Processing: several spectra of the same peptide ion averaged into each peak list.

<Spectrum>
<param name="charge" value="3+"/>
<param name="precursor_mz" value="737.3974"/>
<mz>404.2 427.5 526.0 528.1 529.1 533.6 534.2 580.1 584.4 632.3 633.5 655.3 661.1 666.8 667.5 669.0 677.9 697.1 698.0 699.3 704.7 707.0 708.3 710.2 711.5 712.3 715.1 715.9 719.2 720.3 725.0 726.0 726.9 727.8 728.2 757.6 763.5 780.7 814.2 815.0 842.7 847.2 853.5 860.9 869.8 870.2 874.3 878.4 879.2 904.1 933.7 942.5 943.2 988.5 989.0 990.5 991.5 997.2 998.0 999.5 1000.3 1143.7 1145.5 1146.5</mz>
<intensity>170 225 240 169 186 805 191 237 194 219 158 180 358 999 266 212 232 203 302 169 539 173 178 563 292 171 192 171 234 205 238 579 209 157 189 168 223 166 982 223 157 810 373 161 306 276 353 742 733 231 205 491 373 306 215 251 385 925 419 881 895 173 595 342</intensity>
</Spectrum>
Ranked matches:
- VLNKELRPDGTLNQVEGEAK (prob. 99%)
PTMs: none
Chemical formula: C94H160N28O33
Monoisotopic mass: 2209.1703 Da
Explained intensity: 42%
Bonds covered: 13 of 19
Peak assignments: 404.2 y4; 427.5 b7^2; 584.4 b5; 632.3 y6; 666.8 y18^3; 669.0 b12^2; 704.7 y19^3; 726.0 b13^2; 757.6 y14^2; 814.2 y15^2; 853.5 b7; 874.3 y8; 878.4 y16^2; 904.1 b16^2; 942.5 y17^2; 997.2 b18^2; 999.5 y18^2; 1145.5 y11; 1146.5 y11 13C

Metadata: The sample material stems from Rattus norvegicus. Which fragmentation method? CID. The fragment scans are low resolution (about ±0.5 m/z).